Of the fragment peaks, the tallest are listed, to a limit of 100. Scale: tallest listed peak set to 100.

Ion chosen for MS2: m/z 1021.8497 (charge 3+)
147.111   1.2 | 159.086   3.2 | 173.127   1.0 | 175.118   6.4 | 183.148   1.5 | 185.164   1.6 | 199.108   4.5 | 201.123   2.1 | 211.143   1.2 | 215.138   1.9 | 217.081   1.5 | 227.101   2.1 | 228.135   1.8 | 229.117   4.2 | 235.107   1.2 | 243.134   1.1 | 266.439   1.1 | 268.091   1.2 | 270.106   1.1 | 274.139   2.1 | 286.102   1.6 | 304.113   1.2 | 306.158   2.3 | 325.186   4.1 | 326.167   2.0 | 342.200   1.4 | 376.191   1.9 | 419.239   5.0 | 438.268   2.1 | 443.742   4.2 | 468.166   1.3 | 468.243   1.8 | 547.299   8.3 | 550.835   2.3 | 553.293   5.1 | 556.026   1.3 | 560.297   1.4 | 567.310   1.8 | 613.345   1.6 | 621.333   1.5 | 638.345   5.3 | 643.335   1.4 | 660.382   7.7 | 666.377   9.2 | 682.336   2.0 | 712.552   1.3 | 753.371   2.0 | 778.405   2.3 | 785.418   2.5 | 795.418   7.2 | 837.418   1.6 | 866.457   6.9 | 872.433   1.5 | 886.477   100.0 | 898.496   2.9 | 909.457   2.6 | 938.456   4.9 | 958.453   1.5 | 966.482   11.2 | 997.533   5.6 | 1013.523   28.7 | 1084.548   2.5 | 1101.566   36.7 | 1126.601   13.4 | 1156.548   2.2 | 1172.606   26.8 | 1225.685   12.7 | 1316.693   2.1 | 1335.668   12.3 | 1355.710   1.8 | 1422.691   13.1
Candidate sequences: {"IDPLNLEAFLVEASESYASQPEIQLMR": "99%"}
Formula: C136H215N33O45S; Calculated monoisotopic mass: 3062.5271 Da; Precursor error: +0.1 ppm
Assignments: 175.118 (y1 +R); 306.158 (y2 +M); 419.239 (y3 +L); 547.299 (y4 +Q); 660.382 (y5 +I); 886.477 (y7 +PE); 443.742 (y7^2+); 1101.566 (y9 +SQ); 1172.606 (y10 +A); 1335.668 (y11 +Y); 1422.691 (y12 +S); 229.117 (b2 +ID); 326.167 (b3 +P); 553.293 (b5 +LN); 666.377 (b6 +L); 795.418 (b7 +E); 866.457 (b8 +A); 1013.523 (b9 +F); 1126.601 (b10 +L); 1225.685 (b11 +V); 1084.548 (y9-NH3); 201.123 (a2); 183.148 (int PL-CO); 199.108 (int PE-CO); 211.143 (int PL); 215.138 (int LE-CO); 217.081 (int SE); 227.101 (int PE); 228.135 (int LN); 235.107 (int YA); 243.134 (int LE); 286.102 (int SES-H2O); 304.113 (int SES); 325.186 (int PLN); 342.200 (int LVE); 438.268 (int PLNL); 468.243 (int QPEI); 567.310 (int PLNLE); 638.345 (int PLNLEA)

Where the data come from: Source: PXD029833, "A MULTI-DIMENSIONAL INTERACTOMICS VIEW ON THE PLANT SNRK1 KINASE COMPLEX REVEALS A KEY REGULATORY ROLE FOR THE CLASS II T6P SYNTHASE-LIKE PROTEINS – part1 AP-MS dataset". Sample origin: Arabidopsis thaliana. The proteins were cleaved with trypsin.